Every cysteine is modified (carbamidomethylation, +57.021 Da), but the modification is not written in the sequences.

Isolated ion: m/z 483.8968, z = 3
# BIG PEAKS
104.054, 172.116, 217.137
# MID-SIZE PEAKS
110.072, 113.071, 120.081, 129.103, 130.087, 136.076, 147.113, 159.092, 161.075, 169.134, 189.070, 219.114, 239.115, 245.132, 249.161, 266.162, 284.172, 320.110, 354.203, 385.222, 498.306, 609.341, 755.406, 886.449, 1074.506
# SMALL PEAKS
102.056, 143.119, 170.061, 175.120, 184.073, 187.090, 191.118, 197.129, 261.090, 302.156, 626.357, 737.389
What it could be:
  MLMGMMEQLTHK - very high
Modified residues: none
Molecular formula: C60H104N16O17S4
Bonds covered: 9 of 11
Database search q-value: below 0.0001
From protein: Peroxin (pex19, Q1K773)
Location: 215-226
Organism: Neurospora crassa
Peak labels: 147.11: y1; 284.17: y2; 385.22: y3; 498.31: y4; 626.36: y5; 755.41: y6; 886.45: y7; 1074.51: y9; 245.13: b2; 129.10: y1-H2O; 130.09: y1-NH3; 266.16: y2-H2O; 609.34: y5-NH3; 737.39: y6-H2O; 217.14: a2; 161.08: int MG-CO; 189.07: int MG; 239.12: int TH; 261.09: int ME; 302.16: int LMG; 320.11: int MGM; 102.06: imm E; 104.05: imm M; 110.07: imm H

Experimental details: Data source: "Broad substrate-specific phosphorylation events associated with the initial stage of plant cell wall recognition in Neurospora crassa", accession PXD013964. Sample species: Neurospora crassa. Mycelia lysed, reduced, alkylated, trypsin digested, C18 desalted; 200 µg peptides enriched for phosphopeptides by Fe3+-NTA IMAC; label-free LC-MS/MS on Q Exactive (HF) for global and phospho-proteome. Digested with trypsin.